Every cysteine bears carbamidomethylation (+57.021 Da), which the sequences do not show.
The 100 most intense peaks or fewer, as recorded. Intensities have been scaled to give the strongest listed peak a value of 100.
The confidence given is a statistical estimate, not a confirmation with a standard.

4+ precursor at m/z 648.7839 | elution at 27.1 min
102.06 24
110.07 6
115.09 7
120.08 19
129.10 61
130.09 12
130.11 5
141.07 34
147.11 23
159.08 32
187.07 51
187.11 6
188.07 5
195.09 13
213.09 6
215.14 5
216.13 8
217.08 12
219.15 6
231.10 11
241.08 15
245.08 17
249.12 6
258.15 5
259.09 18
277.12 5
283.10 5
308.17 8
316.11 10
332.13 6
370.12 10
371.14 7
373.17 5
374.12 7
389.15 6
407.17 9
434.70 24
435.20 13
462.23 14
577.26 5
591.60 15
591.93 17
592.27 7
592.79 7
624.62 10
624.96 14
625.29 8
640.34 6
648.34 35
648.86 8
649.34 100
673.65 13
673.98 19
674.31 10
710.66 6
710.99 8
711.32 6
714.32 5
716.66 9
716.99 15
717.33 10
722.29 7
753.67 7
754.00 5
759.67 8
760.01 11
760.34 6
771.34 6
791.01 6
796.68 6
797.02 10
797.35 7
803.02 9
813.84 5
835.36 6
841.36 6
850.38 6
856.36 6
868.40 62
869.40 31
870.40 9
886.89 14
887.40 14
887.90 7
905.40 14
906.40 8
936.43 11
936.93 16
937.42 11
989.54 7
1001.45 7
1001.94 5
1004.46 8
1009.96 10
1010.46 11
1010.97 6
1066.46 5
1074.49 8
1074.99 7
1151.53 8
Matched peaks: 147.11 y1 +K, 462.23 y3 +WE, 577.26 y4 +D, 714.32 y5 +H, 771.34 y6 +G, 868.40 y7 +P, 434.70 y7++, 592.79 y10++ +TSK, 886.89 y15++, 591.60 y15+++, 936.43 y16++ +V, 624.62 y16+++, 1009.96 y17++ +F, 673.65 y17+++, 1074.49 y18++ +E, 716.66 y18+++, 759.67 y19+++ +E, 187.07 b2 +AD, 316.11 b3 +E, 129.10 y1-H2O, 130.09 y1-NH3, 258.15 y2-H2O, 850.38 y7-H2O, 1001.45 y17-NH3++, 159.08 a2, 187.11 internal-VS, 195.09 internal-GH, 216.13 internal-SK, 217.08 internal-DT, 231.10 internal-EE-CO, 241.08 internal-EE-H2O, 245.08 internal-DE, 249.12 internal-EF-CO, 259.09 internal-EE, 277.12 internal-EF, 374.12 internal-DEE, 407.17 internal-PGHD, 722.29 internal-PGHDWE, 102.06 E immonium, 110.07 H immonium, 120.08 F immonium, 130.11 y1-H2O isotope, 188.07 b2 isotope, 435.20 y7++ isotope, 591.93 y15+++ isotope, 592.27 y15+++ 2nd isotope, 624.96 y16+++ isotope, 625.29 y16+++ 2nd isotope, 673.98 y17+++ isotope, 674.31 y17+++ 2nd isotope, 716.99 y18+++ isotope, 717.33 y18+++ 2nd isotope, 760.01 y19+++ isotope, 760.34 y19+++ 2nd isotope, 869.40 y7 isotope, 870.40 y7 2nd isotope, 887.40 y15++ isotope, 887.90 y15++ 2nd isotope, 936.93 y16++ isotope, 1001.94 y17-NH3++ isotope, 1010.46 y17++ isotope, 1010.97 y17++ 2nd isotope, 1074.99 y18++ isotope
Plausible peptides:
1. ADEEEFVSDRDDTSKPGHDWEK [confident]
PTMs: none; Molecular formula: C109H158N30O44; Calculated monoisotopic mass: 2591.1048 Da; Cleavages seen: 13 of 21; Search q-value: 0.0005; Source protein: Clathrin light chain (LOC116291956, A0A6P8HQW3); Precursor neutral mass: 2591.106 Da; Order not shown by the fragments: A1-D2, S8-D12, T13-K15, W20-E21

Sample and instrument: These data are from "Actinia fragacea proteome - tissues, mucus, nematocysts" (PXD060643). Species sampled: Actinia fragacea. Sample conditions: extract: SDT buffer protein extract, trypsin digest. The protease used was trypsin. Instrument: Q Exactive HF (fragmentation by HCD).